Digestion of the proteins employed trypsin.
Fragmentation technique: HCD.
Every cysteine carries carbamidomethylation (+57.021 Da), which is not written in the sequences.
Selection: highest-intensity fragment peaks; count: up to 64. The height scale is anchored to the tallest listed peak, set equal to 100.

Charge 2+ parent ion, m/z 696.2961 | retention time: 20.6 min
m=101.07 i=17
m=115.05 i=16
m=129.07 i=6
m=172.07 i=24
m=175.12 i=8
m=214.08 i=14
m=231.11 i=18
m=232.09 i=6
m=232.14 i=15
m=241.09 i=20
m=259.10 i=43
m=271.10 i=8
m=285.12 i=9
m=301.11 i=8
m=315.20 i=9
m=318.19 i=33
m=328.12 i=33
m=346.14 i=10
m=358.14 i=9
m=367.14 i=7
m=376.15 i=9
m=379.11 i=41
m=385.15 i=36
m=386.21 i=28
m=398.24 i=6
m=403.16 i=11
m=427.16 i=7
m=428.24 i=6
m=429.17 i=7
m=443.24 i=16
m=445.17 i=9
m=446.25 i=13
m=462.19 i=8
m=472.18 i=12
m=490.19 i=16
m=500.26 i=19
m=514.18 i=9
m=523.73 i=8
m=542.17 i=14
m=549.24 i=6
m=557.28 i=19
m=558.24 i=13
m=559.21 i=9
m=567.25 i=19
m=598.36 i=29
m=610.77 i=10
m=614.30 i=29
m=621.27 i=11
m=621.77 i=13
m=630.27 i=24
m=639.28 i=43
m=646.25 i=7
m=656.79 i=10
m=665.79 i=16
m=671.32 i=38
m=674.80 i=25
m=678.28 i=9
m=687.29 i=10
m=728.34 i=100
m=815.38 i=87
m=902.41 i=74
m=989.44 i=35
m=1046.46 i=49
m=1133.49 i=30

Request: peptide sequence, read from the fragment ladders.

The precursor sits at m/z 696.2961 with charge 2+, so the neutral mass is 1390.578 Da.

In the y series, reading runs from the C-terminus and begins at water plus a proton (19.018):
y1 175.12: +156.10 = R
y2 232.14: +57.02 = G
y4 386.21: +154.07 = a gap consistent with G + P
y5 443.24: +57.03 = G
y6 500.26: +57.02 = G
y7 557.28: +57.02 = G
y8 614.30: +57.02 = G
y9 671.32: +57.02 = G
y10 728.34: +57.02 = G
y11 815.38: +87.04 = S
y12 902.41: +87.03 = S
y13 989.44: +87.03 = S
y14 1046.46: +57.02 = G
y15 1133.49: +87.03 = S
MH+ exceeds the last y ion by 258.09, corresponding to maybe E + E

Starting from a proton (1.007), the b series reads from the N-terminus:
b(n) 115.05: +114.04 = maybe N, or G + G
b(n) 172.07: +57.02 = G
b(n) 259.10: +87.03 = S
b(n) 346.14: +87.04 = S
b(n) 403.16: +57.02 = G
b(n) 490.19: +87.03 = S

Sequence with mass gaps: <gap 114.04>GSSGSSSGGGGGG<gap 154.07>GR.

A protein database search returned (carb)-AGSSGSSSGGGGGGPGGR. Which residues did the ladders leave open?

114.04: (carb)-A, 114.043 by calculation
154.07: PG, 154.074 by calculation
Peptide mass: 1390.582 Da (calculated).

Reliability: 0.99
Annotation: 175.12 -> y1; 232.14 -> y2; 386.21 -> y4; 443.24 -> y5; 500.26 -> y6; 557.28 -> y7; 614.30 -> y8; 671.32 -> y9; 728.34 -> y10; 815.38 -> y11; 902.41 -> y12; 989.44 -> y13; 1046.46 -> y14; 523.73 -> y14²⁺; 1133.49 -> y15; 567.25 -> y15²⁺; 610.77 -> y16²⁺; 639.28 -> y17²⁺; 115.05 -> b1; 172.07 -> b2; 259.10 -> b3; 346.14 -> b4; 403.16 -> b5; 490.19 -> b6; 558.24 -> y15-H2O²⁺; 630.27 -> y17-H2O²⁺; 241.09 -> b3-H2O; 328.12 -> b4-H2O; 385.15 -> b5-H2O; 472.18 -> b6-H2O; 559.21 -> b7-H2O; 646.25 -> b8-H2O; 231.11 -> a3; 462.19 -> a6; 687.29 -> precursor-H2O²⁺; 214.08 -> int GSS-H2O; 232.09 -> int GSS